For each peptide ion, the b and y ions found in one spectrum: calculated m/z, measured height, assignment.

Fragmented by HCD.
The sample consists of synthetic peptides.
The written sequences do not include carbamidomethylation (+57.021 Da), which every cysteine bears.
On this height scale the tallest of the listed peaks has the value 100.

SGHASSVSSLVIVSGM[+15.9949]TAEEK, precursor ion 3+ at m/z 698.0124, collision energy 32
Mz 147.113 | RelativeIntensity 31 | id y1
Mz 276.155 | RelativeIntensity 15 | id y2
Mz 282.120 | RelativeIntensity 7 | id b3
Mz 405.198 | RelativeIntensity 9 | id y3
Mz 457.222 | RelativeIntensity 34 | id b10++
Mz 476.235 | RelativeIntensity 20 | id y4
Mz 484.224 | RelativeIntensity 8 | id y9++
Mz 506.757 | RelativeIntensity 41 | id b11++
Mz 563.299 | RelativeIntensity 7 | id b12++
Mz 577.283 | RelativeIntensity 15 | id y5
Mz 626.289 | RelativeIntensity 20 | id b7
Mz 713.321 | RelativeIntensity 10 | id b8
Mz 724.318 | RelativeIntensity 8 | id y6
Mz 781.340 | RelativeIntensity 46 | id y7
Mz 800.353 | RelativeIntensity 34 | id b9
Mz 868.372 | RelativeIntensity 100 | id y8
Mz 913.437 | RelativeIntensity 50 | id b10
Mz 967.440 | RelativeIntensity 60 | id y9
Mz 1012.506 | RelativeIntensity 73 | id b11
Mz 1080.524 | RelativeIntensity 34 | id y10
Mz 1125.590 | RelativeIntensity 16 | id b12
Mz 1179.593 | RelativeIntensity 12 | id y11

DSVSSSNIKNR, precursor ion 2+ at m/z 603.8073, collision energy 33
Mz 175.119 | RelativeIntensity 7 | id y1
Mz 203.066 | RelativeIntensity 15 | id b2
Mz 289.162 | RelativeIntensity 7 | id y2
Mz 302.135 | RelativeIntensity 7 | id b3
Mz 389.167 | RelativeIntensity 6 | id b4
Mz 409.728 | RelativeIntensity 5 | id y7++
Mz 417.257 | RelativeIntensity 9 | id y3
Mz 453.244 | RelativeIntensity 28 | id y8++
Mz 502.778 | RelativeIntensity 13 | id y9++
Mz 530.341 | RelativeIntensity 5 | id y4
Mz 546.294 | RelativeIntensity 13 | id y10++
Mz 644.384 | RelativeIntensity 9 | id y5
Mz 731.416 | RelativeIntensity 21 | id y6
Mz 818.448 | RelativeIntensity 34 | id y7
Mz 905.480 | RelativeIntensity 100 | id y8
Mz 1004.548 | RelativeIntensity 8 | id y9

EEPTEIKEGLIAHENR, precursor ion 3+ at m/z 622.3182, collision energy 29
Mz 175.119 | RelativeIntensity 4 | id y1
Mz 259.092 | RelativeIntensity 18 | id b2
Mz 278.135 | RelativeIntensity 10 | id y4++
Mz 289.162 | RelativeIntensity 8 | id y2
Mz 313.654 | RelativeIntensity 10 | id y5++
Mz 370.196 | RelativeIntensity 6 | id y6++
Mz 418.204 | RelativeIntensity 8 | id y3
Mz 455.249 | RelativeIntensity 6 | id y8++
Mz 519.770 | RelativeIntensity 5 | id y9++
Mz 555.263 | RelativeIntensity 23 | id y4
Mz 583.817 | RelativeIntensity 20 | id y10++
Mz 626.300 | RelativeIntensity 30 | id y5
Mz 640.359 | RelativeIntensity 21 | id y11++
Mz 704.881 | RelativeIntensity 18 | id y12++
Mz 739.385 | RelativeIntensity 12 | id y6
Mz 755.405 | RelativeIntensity 27 | id y13++
Mz 803.931 | RelativeIntensity 100 | id y14++
Mz 852.469 | RelativeIntensity 1 | id y7
Mz 909.490 | RelativeIntensity 8 | id y8
Mz 1013.479 | RelativeIntensity 1 | id b9
Mz 1038.533 | RelativeIntensity 9 | id y9
Mz 1126.563 | RelativeIntensity 1 | id b10
Mz 1166.628 | RelativeIntensity 5 | id y10

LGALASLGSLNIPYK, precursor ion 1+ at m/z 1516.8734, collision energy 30
Mz 407.229 | RelativeIntensity 100 | id y3
Mz 513.303 | RelativeIntensity 28 | id b6
Mz 520.313 | RelativeIntensity 14 | id y4
Mz 634.356 | RelativeIntensity 29 | id y5
Mz 747.440 | RelativeIntensity 22 | id y6
Mz 891.493 | RelativeIntensity 28 | id y8
Mz 997.568 | RelativeIntensity 31 | id b11
Mz 1110.652 | RelativeIntensity 38 | id b12

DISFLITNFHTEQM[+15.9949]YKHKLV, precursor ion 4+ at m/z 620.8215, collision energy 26
Mz 118.086 | RelativeIntensity 11 | id y1
Mz 229.118 | RelativeIntensity 68 | id b2
Mz 231.170 | RelativeIntensity 7 | id y2
Mz 316.150 | RelativeIntensity 18 | id b3
Mz 359.265 | RelativeIntensity 2 | id y3
Mz 463.219 | RelativeIntensity 5 | id b4
Mz 496.324 | RelativeIntensity 4 | id y4
Mz 531.792 | RelativeIntensity 2 | id y8++
Mz 564.284 | RelativeIntensity 8 | id y13+++
Mz 576.303 | RelativeIntensity 6 | id b5
Mz 594.806 | RelativeIntensity 4 | id b10++
Mz 596.313 | RelativeIntensity 2 | id y9++
Mz 597.966 | RelativeIntensity 29 | id y14+++
Mz 635.661 | RelativeIntensity 56 | id y15+++
Mz 646.837 | RelativeIntensity 4 | id y10++
Mz 673.356 | RelativeIntensity 82 | id y16+++
Mz 715.366 | RelativeIntensity 11 | id y11++
Mz 722.379 | RelativeIntensity 32 | id y17+++
Mz 751.389 | RelativeIntensity 100 | id y18+++
Mz 788.400 | RelativeIntensity 4 | id b19+++
Mz 788.901 | RelativeIntensity 7 | id y12++
Mz 845.922 | RelativeIntensity 14 | id y13++
Mz 896.446 | RelativeIntensity 64 | id y14++
Mz 952.988 | RelativeIntensity 51 | id y15++
Mz 1009.530 | RelativeIntensity 35 | id y16++

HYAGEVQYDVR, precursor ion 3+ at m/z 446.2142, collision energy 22
Mz 175.119 | RelativeIntensity 9 | id y1
Mz 274.187 | RelativeIntensity 31 | id y2
Mz 276.642 | RelativeIntensity 9 | id y4++
Mz 279.619 | RelativeIntensity 3 | id b5++
Mz 301.130 | RelativeIntensity 7 | id b2
Mz 329.153 | RelativeIntensity 11 | id b6++
Mz 340.672 | RelativeIntensity 7 | id y5++
Mz 372.167 | RelativeIntensity 3 | id b3
Mz 389.214 | RelativeIntensity 22 | id y3
Mz 390.206 | RelativeIntensity 7 | id y6++
Mz 393.182 | RelativeIntensity 2 | id b7++
Mz 429.188 | RelativeIntensity 9 | id b4
Mz 552.278 | RelativeIntensity 76 | id y4
Mz 558.231 | RelativeIntensity 100 | id b5
Mz 657.299 | RelativeIntensity 37 | id b6
Mz 680.336 | RelativeIntensity 36 | id y5
Mz 779.405 | RelativeIntensity 1 | id y6
Mz 785.358 | RelativeIntensity 10 | id b7